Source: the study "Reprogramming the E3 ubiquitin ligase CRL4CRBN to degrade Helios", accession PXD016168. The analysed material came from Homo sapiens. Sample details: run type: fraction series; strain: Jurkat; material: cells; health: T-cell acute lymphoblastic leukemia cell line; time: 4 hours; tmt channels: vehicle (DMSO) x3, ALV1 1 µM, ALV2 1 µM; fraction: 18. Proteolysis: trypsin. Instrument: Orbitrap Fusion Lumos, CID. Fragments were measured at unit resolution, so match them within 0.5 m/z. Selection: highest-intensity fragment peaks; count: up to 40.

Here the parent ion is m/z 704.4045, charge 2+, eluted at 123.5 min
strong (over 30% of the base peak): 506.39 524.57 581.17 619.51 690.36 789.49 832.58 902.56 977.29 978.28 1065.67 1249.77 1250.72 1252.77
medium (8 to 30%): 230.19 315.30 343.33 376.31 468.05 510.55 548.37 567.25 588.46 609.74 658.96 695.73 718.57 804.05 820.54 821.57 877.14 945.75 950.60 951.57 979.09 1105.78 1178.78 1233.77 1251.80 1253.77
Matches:
- [+229.1629]-LYLVNLC[+57.0215]QR - firm, 99%
Mods: a TMT 6/10/11-plex tag on the N-terminus and carbamidomethylation on C7
Molecular formula: C60[13C]4H107N16[15N]O16S
Mass error: +2.7 ppm
Intensity explained: 45%
Cleavages seen: 8 of 8
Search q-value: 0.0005
Protein match: E3 ubiquitin-protein ligase RNF213 (RNF213, Q63HN8)
Observed mass: 1406.794 Da
Order taken from the database: none
Fragment annotation:
mz,ion
315.30,a1
343.33,b1
506.39,b2
619.51,b3
690.36,y5
695.73,prec-H2O++
718.57,b4
789.49,y6
832.58,b5
902.56,y7
945.75,b6
1065.67,y8
1105.78,b7
1233.77,b8